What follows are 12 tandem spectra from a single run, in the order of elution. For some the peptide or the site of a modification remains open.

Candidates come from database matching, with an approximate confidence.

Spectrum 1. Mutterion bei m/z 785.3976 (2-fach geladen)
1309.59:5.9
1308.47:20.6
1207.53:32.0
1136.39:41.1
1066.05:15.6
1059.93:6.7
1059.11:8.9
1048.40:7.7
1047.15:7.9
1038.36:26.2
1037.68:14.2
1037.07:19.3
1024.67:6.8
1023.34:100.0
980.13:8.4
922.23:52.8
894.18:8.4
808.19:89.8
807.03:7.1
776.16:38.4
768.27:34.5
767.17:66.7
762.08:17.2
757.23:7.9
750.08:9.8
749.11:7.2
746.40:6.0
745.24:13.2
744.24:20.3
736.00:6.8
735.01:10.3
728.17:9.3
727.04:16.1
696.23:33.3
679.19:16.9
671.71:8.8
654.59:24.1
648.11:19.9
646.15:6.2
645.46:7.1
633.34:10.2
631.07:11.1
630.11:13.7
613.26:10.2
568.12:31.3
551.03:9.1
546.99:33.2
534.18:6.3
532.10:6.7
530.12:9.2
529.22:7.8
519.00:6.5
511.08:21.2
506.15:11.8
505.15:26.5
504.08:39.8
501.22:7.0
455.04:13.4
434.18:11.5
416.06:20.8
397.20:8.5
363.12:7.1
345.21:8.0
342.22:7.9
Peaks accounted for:
511.08: y4
808.19: y7 +PTV
922.23: y8 +N
1023.34: y9 +T
1136.39: y10 +I
1207.53: y11 +A
1308.47: y12 +T
654.59: y12^2+
363.12: b3 +NFT
546.99: b5 +AI
648.11: b6 +T
762.08: b7 +N
416.06: b4-18
529.22: b5-18
530.12: b5-17
630.11: b6-18
744.24: b7-18
519.00: a5
776.16: parent-18^2+
1309.59: y12 isotope
Proposed sequence: NFTAITNPTVNSYK
Chance of being right: 0.99
Could also be: n/a
Modified residues: none
Monoisotopic mass: 1568.7835 Da
Neutral mass: 1568.781 Da

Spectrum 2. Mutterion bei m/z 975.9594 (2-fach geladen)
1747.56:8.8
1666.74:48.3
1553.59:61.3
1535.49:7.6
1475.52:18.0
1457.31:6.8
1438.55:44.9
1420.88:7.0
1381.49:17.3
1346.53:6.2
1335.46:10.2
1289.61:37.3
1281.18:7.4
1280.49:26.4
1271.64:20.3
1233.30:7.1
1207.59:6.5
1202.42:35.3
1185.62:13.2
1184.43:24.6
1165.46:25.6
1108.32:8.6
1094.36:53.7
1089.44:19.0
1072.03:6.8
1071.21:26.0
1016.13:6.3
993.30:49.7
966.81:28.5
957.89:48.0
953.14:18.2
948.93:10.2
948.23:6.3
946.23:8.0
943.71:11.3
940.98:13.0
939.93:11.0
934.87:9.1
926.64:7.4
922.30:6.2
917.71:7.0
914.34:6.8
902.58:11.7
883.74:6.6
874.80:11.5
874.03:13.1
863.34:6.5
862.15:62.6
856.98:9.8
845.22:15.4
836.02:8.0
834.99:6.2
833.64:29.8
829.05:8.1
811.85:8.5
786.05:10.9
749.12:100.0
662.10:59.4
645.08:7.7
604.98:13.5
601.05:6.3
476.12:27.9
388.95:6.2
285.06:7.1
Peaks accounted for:
388.95: y4
476.12: y5 +S
662.10: y7 +GE
749.12: y8 +S
862.15: y9 +L
993.30: y10 +M
1094.36: y11 +T
1165.46: y12 +A
1280.49: y13 +D
1381.49: y14 +T
1438.55: y15 +G
1553.59: y16 +D
1666.74: y17 +I
833.64: y17^2+
285.06: b3 +NAV
1089.44: b11
1202.42: b12 +L
1289.61: b13 +S
1346.53: b14 +G
1475.52: b15 +E
1747.56: b18 +SAN
645.08: y7-17
845.22: y9-17
1535.49: y16-18
1184.43: b12-18
966.81: parent-18^2+
863.34: y9 isotope
1185.62: b12-18 isotope
Proposed sequence: NAVIDGTDATMLSGESANGK
Chance of being right: 0.99
Could also be: n/a
Modified residues: none
Monoisotopic mass: 1949.9000 Da
Neutral mass: 1949.904 Da

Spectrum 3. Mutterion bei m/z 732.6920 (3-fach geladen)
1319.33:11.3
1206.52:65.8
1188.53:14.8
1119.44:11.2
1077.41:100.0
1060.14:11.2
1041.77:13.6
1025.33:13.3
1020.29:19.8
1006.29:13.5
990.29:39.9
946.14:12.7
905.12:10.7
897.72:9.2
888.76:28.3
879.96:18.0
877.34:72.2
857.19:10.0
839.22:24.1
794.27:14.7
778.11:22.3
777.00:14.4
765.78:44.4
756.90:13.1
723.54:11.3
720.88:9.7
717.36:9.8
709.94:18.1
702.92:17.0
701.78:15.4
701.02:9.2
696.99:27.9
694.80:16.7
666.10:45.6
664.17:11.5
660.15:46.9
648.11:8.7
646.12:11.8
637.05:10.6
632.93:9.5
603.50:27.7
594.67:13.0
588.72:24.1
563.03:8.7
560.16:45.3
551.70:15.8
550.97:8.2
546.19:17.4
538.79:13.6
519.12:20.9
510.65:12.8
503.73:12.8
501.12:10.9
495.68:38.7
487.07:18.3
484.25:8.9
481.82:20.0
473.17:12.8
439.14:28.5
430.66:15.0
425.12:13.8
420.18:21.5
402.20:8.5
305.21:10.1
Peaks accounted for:
305.21: y3 +SAK
420.18: y4 +D
519.12: y5 +V
666.10: y6 +F
794.27: y7 +Q
1020.29: y9 +N[-17.0265]E
510.65: y9^2+
1077.41: y10 +G
1206.52: y11 +E
603.50: y11^2+
1319.33: y12 +L
660.15: y12^2+
709.94: y13^2+ +V
1041.77: y19^2+
550.97: b5
664.17: b6 +I
778.11: b7 +N
877.34: b8 +V
439.14: b8^2+
495.68: b9^2+ +L
1119.44: b10 +E
560.16: b10^2+
588.72: b11^2+ +G
637.05: b12^2+ +N[-17.0265]
701.78: b13^2+ +E
765.78: b14^2+ +Q
839.22: b15^2+ +F
888.76: b16^2+ +V
1025.33: b19^2+ +DSA
501.12: y5-18
648.11: y6-18
646.12: b6-18
756.90: b14-18^2+
990.29: b9 or b18^2+
Proposed sequence: LGEHNINVLEGN[-17.0265]EQFVDSAK
Chance of being right: 0.75
Could also be: n/a
Neutral mass: 2195.054 Da

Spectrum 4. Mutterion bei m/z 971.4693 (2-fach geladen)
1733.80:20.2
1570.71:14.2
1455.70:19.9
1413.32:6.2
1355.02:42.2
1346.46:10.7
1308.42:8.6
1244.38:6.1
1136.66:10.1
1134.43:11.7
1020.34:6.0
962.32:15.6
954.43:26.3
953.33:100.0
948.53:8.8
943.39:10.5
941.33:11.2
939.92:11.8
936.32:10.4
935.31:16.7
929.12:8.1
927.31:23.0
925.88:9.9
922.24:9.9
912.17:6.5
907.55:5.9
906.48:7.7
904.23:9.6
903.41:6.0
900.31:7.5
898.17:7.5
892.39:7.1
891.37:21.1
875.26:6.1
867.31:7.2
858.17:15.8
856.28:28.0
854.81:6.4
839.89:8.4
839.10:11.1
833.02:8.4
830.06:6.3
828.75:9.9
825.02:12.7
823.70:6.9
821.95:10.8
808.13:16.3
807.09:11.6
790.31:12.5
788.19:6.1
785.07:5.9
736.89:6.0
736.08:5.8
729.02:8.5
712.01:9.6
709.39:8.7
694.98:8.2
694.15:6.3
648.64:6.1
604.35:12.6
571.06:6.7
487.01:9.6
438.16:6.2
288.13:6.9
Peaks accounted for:
1136.66: y10
604.35: y11^2+ +A
1455.70: y13 +FT
1570.71: y14 +N[+0.9840]
1733.80: y15 +Y
867.31: y15^2+
903.41: y16^2+ +A
487.01: b4
1020.34: b9
1134.43: b10 +N
694.15: y6-17
790.31: y7-18
788.19: b7-18
891.37: a8
962.32: parent-18^2+
Proposed sequence: HAYN[+0.9840]FTAITNPTVNSYK
Chance of being right: 0.98
Could also be: n/a
Modified residues: deamidation on N4
Monoisotopic mass: 1940.9268 Da
Neutral mass: 1940.924 Da

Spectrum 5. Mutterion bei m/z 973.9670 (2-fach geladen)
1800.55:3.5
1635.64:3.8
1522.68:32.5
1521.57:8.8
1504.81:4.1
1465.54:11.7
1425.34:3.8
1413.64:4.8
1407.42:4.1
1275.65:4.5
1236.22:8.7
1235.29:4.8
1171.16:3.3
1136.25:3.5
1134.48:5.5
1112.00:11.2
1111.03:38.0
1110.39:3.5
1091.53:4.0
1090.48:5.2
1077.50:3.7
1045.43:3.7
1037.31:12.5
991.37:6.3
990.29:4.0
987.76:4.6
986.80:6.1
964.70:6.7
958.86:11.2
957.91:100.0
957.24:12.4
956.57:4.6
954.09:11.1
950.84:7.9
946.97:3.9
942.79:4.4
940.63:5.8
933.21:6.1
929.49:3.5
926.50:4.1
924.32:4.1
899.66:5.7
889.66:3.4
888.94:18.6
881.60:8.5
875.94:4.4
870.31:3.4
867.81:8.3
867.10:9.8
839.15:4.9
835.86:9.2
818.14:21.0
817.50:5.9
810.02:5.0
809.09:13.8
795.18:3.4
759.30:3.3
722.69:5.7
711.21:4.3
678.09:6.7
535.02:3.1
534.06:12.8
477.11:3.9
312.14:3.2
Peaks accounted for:
477.11: y4
534.06: y5 +G
990.29: y8 +DC[+125.0477]I
1077.50: y9 +S
1134.48: y10 +G
1521.57: y15
818.14: y16^2+ +I
867.81: y17^2+ +V
312.14: b3 +VLV
711.21: b8
956.57: b11 +TGS
809.09: y16-18^2+
964.70: parent-18^2+
535.02: y5 isotope
Proposed sequence: VLVIGGGDTGSDC[+125.0477]IGTSNR isolated at M+1
Chance of being right: 0.99
Could also be: n/a
Modified residues: N-ethylmaleimide on C13
Monoisotopic mass: 1944.9211 Da
Neutral mass: 1945.919 Da (M+1 peak)

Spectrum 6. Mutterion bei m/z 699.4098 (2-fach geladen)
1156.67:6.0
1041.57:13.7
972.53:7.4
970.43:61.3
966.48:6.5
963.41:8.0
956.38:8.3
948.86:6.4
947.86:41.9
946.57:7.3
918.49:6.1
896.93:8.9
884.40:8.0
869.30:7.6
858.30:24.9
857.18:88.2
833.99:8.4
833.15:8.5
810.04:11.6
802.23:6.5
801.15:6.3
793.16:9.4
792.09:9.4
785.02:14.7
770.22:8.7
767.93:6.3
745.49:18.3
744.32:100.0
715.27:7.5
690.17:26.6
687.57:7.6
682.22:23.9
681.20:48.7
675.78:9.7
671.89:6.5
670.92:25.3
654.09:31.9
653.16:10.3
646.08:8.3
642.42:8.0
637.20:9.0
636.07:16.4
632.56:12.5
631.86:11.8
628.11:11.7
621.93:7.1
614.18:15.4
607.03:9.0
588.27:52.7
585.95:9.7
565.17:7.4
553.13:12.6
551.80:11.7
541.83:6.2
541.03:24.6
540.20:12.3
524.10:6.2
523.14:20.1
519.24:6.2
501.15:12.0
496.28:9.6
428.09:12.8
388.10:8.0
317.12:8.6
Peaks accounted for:
317.12: y3 +AAR
388.10: y4 +A
501.15: y5 +I
588.27: y6 +S
744.32: y8 +GV
857.18: y9 +L
970.43: y10 +I
1041.57: y11 +A
1156.67: y12 +N[+0.9840]
614.18: y13^2+ +A
428.09: b5
541.03: b6 +I
654.09: b7 +L
523.14: b6-18
636.07: b7-18
869.30: a10
690.17: parent-18^2+
541.83: b6 isotope
745.49: y8 isotope
858.30: y9 isotope
Proposed sequence: LGAN[+0.9840]AILGVSIAAAR
Chance of being right: 0.95
Could also be: n/a
Modified residues: deamidation on N4
Monoisotopic mass: 1396.8038 Da
Neutral mass: 1396.805 Da

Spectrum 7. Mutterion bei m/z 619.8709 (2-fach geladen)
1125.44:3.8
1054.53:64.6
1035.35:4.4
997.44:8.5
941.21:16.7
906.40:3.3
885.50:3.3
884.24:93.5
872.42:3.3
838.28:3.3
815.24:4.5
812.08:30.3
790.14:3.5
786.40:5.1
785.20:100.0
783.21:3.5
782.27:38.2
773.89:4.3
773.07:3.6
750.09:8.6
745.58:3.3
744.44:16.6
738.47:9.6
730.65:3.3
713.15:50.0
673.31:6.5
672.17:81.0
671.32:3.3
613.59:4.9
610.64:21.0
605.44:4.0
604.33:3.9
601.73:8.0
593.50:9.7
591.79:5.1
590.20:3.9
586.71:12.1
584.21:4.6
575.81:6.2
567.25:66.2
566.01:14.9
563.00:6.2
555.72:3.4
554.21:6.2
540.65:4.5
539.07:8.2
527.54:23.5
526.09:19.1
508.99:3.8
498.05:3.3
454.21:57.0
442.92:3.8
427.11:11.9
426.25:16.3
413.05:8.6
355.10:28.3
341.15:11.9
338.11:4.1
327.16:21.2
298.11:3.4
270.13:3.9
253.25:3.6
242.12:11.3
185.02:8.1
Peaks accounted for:
672.17: y6
785.20: y7 +L
884.24: y8 +V
997.44: y9 +L
1054.53: y10 +G
527.54: y10^2+
584.21: y11^2+ +I
185.02: b2 +AI
242.12: b3 +G
355.10: b4 +L
454.21: b5 +V
567.25: b6 +L
906.40: b9 +PEL
1035.35: b10 +Q[+0.9840]
338.11: b4-17
327.16: a4
426.25: a5
610.64: parent-18^2+
673.31: y6 isotope
786.40: y7 isotope
Proposed sequence: AIGLVLPELQ[+0.9840]GK
Chance of being right: 0.98
Could also be: n/a
Modified residues: deamidation on Q10
Monoisotopic mass: 1237.7282 Da
Neutral mass: 1237.727 Da

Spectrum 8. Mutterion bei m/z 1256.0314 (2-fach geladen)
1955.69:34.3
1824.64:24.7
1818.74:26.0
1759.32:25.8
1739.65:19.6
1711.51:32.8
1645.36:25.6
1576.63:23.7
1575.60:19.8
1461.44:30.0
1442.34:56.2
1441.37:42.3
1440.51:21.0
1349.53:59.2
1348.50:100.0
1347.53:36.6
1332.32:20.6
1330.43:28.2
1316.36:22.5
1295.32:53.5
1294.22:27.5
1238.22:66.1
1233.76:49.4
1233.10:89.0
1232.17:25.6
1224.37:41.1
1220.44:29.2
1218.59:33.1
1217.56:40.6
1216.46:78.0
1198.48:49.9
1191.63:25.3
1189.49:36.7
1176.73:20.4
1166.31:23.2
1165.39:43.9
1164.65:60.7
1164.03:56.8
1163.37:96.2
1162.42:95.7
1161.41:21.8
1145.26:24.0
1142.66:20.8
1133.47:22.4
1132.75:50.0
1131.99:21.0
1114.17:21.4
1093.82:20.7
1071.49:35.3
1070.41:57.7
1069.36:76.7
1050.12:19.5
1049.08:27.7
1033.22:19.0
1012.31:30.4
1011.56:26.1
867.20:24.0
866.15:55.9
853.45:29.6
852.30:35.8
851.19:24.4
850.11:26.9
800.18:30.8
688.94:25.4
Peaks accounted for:
800.18: y7
1012.31: y9 +PD
1069.36: y10 +G
1216.46: y11 +F
1347.53: y12 +M
1131.99: y20^2+
1049.08: b9
1162.42: b10 +I
1440.51: b12 +MF
1330.43: y12-17
1145.26: b10-17
1576.63: b14-18
1050.12: b9 isotope
1070.41: y10 isotope
1217.56: y11 isotope
Proposed sequence: DMHGDSEYNIMFGPDIC[+125.0477]GPGTK isolated at M+2
Chance of being right: 0.90
Could also be: n/a
Modified residues: N-ethylmaleimide on C17
Monoisotopic mass: 2508.0396 Da
Taxon: Mus musculus
Neutral mass: 2510.048 Da (M+2 peak)

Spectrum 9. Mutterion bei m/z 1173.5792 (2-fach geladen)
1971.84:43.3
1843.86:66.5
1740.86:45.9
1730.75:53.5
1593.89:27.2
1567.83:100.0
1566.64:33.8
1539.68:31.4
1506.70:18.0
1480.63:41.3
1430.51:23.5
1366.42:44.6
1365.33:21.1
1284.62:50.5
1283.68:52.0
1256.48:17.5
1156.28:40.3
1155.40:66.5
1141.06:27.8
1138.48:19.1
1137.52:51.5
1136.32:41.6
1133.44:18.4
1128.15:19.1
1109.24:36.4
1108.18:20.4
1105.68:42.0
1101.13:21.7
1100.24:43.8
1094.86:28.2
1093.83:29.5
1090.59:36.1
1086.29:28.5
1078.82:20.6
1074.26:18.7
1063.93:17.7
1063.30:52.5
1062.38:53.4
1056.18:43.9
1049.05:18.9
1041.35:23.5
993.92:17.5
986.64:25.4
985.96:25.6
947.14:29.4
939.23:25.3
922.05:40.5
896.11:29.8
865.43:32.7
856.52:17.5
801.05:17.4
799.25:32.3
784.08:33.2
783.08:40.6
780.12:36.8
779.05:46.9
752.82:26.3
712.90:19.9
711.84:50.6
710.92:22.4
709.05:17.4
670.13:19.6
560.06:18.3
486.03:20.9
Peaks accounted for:
779.05: y5
1062.38: y8 +PSV
1480.63: y11 +N[+0.9840]RF
1593.89: y12 +L
1740.86: y13 +F
1100.24: y17^2+
1137.52: b9
1567.83: b13
1730.75: b14 +Y
1843.86: b15 +L
1971.84: b16 +Q
986.64: b16^2+
486.03: y3-17
1256.48: a10
1138.48: b9 isotope
Proposed sequence: FSSFHFLN[+0.9840]RFPSVYLQC[+125.0477]K
Chance of being right: 0.80
Could also be: FSSFHFLNRFPSVYLQ[+0.9840]C[+125.0477]K (prob. 0.05)
Taxon: Mus musculus
Neutral mass: 2345.144 Da

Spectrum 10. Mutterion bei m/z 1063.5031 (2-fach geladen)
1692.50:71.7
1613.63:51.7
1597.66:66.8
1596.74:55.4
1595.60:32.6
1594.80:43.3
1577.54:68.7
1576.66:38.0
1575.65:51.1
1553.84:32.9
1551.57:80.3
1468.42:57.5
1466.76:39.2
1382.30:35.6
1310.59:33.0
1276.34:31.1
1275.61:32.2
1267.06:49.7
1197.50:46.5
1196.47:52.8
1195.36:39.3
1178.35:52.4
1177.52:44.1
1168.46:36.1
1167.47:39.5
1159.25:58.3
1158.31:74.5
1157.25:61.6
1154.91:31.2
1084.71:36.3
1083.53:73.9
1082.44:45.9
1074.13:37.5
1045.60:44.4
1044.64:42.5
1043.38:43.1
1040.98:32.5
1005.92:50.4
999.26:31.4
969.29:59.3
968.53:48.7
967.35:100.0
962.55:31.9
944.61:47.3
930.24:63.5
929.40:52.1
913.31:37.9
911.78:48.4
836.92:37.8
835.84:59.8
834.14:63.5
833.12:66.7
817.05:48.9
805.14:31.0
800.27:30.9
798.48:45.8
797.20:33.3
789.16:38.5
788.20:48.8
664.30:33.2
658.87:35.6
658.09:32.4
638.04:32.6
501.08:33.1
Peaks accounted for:
967.35: y9
1082.44: y10 +D
1195.36: y11 +I
1466.76: y14 +GTL
798.48: y15^2+ +E
658.09: b4
929.40: b7 +GTL
1575.65: b13
501.08: a3
968.53: y9 isotope
1576.66: b13 isotope
Proposed sequence: C[+125.0477]HYEGTLIDGTLFDSSIK isolated at M+2
Chance of being right: 0.65
Could also be: n/a
Neutral mass: 2124.992 Da (M+2 peak)

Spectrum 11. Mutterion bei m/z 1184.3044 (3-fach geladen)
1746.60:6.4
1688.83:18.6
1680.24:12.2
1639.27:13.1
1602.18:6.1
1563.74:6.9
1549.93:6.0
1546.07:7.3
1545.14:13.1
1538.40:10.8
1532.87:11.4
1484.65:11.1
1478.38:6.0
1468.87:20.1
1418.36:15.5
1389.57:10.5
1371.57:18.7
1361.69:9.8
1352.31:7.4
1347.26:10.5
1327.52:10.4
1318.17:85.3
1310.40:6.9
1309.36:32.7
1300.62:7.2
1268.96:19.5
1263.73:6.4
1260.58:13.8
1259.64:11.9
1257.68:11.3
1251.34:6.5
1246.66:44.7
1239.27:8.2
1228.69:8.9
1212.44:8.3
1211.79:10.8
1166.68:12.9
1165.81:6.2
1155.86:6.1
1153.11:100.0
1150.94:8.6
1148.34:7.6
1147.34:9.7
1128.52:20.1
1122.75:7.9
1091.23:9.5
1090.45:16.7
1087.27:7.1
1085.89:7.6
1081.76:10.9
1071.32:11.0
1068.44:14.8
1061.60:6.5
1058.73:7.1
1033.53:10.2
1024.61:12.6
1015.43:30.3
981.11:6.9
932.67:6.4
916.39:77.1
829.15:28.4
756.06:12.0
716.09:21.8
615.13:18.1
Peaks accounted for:
615.13: y4
916.39: y7 +SLT
1015.43: y8 +V
1128.52: y9 +L
1371.57: y11 +NE
1484.65: y12 +L
1153.11: y20^2+
1545.14: y27^2+
1246.66: b11
1090.45: b20^2+
1147.34: b21^2+ +N
1212.44: b22^2+ +E
1268.96: b23^2+ +L
1318.17: b24^2+ +V
1361.69: b25^2+ +S
1418.36: b26^2+ +L
1468.87: b27^2+ +T
1639.27: b29^2+ +C[+125.0477]L
1688.83: b30^2+ +V
1259.64: b23-18^2+
1309.36: b24-18^2+
1257.68: y10 or y22-17^2+
1680.24: b30-17^2+ or b30-18^2+
Proposed sequence: VNTFPPQVHLLPPPSEELALNELVSLTC[+125.0477]LVR
Chance of being right: 0.45
Could also be: VNTFPPQVHLIPPPSEELALNELVSLTC[+125.0477]LVR (prob. 0.45)
Neutral mass: 3549.891 Da

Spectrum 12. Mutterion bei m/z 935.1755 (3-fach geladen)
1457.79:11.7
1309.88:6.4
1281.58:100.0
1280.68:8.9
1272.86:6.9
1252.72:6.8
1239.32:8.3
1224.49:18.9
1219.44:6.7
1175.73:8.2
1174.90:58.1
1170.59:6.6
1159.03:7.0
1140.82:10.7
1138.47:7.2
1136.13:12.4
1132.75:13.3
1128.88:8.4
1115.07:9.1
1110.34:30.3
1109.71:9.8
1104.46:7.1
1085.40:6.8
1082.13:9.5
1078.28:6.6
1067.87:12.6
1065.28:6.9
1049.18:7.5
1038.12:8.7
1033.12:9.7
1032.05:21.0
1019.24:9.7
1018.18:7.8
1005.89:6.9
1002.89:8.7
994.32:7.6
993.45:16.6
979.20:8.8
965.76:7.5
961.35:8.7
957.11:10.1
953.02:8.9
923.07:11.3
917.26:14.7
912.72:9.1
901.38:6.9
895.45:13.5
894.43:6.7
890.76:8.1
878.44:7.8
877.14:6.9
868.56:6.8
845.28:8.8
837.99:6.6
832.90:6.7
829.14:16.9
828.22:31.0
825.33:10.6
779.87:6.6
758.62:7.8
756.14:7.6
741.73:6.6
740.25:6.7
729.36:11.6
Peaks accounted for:
825.33: y7
993.45: y9 +PA
832.90: y15^2+
868.56: y16^2+ +A
1032.05: y19^2+ +EVV
1110.34: y21^2+ +GV
1174.90: y22^2+ +E
1224.49: y23^2+ +V
1281.58: y24^2+ +N
740.25: b7
1138.47: b11
878.44: y8-18
994.32: y9 isotope
Proposed sequence: IQNVEGVEVVAINDLTDPAMLAHLLK isolated at M+1
Chance of being right: 0.90
Could also be: n/a
Modified residues: none
Monoisotopic mass: 2801.4997 Da
Neutral mass: 2802.505 Da (M+1 peak)

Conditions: Digestion of the proteins employed trypsin. Data were collected with CID fragmentation on Orbitrap Fusion Lumos. Fragment masses are of low resolution, good to about 0.5 m/z.